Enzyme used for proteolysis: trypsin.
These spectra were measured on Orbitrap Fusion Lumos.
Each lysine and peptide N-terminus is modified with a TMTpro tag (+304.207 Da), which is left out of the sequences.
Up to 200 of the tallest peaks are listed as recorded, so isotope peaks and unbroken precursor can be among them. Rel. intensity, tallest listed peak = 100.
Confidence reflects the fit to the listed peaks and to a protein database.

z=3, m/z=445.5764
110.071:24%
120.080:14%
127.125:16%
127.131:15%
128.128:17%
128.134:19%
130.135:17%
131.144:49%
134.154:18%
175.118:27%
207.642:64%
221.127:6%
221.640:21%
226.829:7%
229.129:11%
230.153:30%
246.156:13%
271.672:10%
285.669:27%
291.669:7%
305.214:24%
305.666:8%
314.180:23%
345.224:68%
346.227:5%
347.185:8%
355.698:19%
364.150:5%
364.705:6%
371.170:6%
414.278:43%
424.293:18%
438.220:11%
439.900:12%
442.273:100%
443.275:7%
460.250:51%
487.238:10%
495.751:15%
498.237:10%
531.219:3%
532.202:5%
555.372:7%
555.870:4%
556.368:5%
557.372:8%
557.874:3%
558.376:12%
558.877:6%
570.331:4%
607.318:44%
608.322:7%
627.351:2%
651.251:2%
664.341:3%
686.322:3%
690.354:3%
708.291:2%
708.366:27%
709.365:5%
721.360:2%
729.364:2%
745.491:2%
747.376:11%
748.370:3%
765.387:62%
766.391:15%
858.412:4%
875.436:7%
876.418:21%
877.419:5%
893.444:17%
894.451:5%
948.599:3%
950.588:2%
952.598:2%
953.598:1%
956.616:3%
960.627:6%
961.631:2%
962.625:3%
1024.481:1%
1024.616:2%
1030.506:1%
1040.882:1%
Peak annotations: 175.118 (y1), 246.156 (y2), 345.224 (y3), 460.250 (y4), 607.318 (y5), 708.366 (y6), 765.387 (y7), 893.444 (y8), 442.273 (b1), 221.640 (b1++), 570.331 (b2), 285.669 (b2++), 627.351 (b3), 314.180 (b3++), 364.705 (b4++), 495.751 (b6++), 229.129 (y2-NH3), 690.354 (y6-H2O), 747.376 (y7-H2O), 875.436 (y8-H2O), 876.418 (y8-NH3), 438.220 (y8-H2O++), 305.666 (b3-NH3++), 355.698 (b4-H2O++), 487.238 (b6-NH3++), 414.278 (a1), 439.900 (p-NH3+++), 364.150 (int. TFD), 110.071 (immonium H), 120.080 (immonium F), 305.214 (intact tag), 127.125 (reporter), 127.131 (reporter), 128.128 (reporter), 128.134 (reporter), 130.135 (reporter), 131.144 (reporter), 134.154 (reporter), 346.227 (y3 iso1), 443.275 (b1 iso1), 608.322 (y5 iso1), 709.365 (y6 iso1), 766.391 (y7 iso1), 877.419 (y8-NH3 iso1), 894.451 (y8 iso1)
Hits:
1) HQGTFDVAR, 0.99
Mods: only the fixed ones; Chemical formula: C52[13C]7H92N16[15N]2O17; Matched intensity: 78%; Bond coverage: 8 of 8; Observed mass: 1333.707 Da; Order taken from the database: none